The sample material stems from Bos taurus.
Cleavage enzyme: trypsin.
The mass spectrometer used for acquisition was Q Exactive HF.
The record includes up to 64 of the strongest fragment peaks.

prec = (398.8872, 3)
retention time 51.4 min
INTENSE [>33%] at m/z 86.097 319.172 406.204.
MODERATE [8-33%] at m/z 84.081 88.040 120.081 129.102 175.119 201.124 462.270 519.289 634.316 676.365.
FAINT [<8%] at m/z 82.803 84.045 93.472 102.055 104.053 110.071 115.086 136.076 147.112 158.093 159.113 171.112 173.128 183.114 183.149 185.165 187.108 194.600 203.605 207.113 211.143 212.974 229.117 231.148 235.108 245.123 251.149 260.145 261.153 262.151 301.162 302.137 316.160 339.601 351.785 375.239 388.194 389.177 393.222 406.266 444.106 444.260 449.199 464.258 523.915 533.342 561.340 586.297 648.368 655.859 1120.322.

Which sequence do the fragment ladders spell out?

Precursor (3+) at m/z 398.8872: neutral mass 1193.640 Da.

y series read C-terminus first; origin at water plus a proton (19.018):
y1 175.119: +156.101 = R
y2 262.151: +87.032 = S
y3 319.172: +57.021 = G
y4 406.204: +87.032 = S
y5 519.289: +113.085 = L/I
y6 634.316: +115.027 = D
Remaining mass between the last y ion and MH+: 560.33 = residues not identified by this step

b series, read from the N-terminus, starting from a proton (1.007):
b(n) 375.239: +374.232 = residues not identified by this step
b(n) 462.270: +87.031 = S
b(n) 561.340: +99.070 = V
b(n) 676.365: +115.025 = D

Together the steps give <374.232>SVDLSGSR, with each open stretch written as its mass. L stands for leucine or isoleucine, which have the same mass.

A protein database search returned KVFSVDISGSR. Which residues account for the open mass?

374.232 Da is KVF, whose residues add up to 374.232.
Its calculated mass is 1193.640 Da, and the precursor gives 1193.640.

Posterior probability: 99%
Identified fragments: [(175.119, "y1"), (262.151, "y2"), (319.172, "y3"), (406.204, "y4"), (203.605, "y4 2+"), (519.289, "y5"), (260.145, "y5 2+"), (634.316, "y6"), (375.239, "b3"), (462.270, "b4"), (561.340, "b5"), (676.365, "b6"), (158.093, "y1-NH3"), (245.123, "y2-NH3"), (301.162, "y3-H2O"), (388.194, "y4-H2O"), (389.177, "y4-NH3"), (194.600, "y4-H2O 2+"), (211.143, "b2-NH3"), (444.260, "b4-H2O"), (533.342, "a5"), (648.368, "a6"), (159.113, "int(SV-CO)"), (173.128, "int(IS-CO)"), (183.114, "int(IS-H2O)"), (187.108, "int(SV)"), (201.124, "int(IS)"), (207.113, "int(FS-CO)"), (229.117, "int(DI)"), (235.108, "int(FS)"), (302.137, "int(SVD)"), (449.199, "int(FSVD)"), (84.081, "Imm-K-NH3"), (86.097, "Imm-L/I"), (88.040, "Imm-D"), (120.081, "Imm-F")]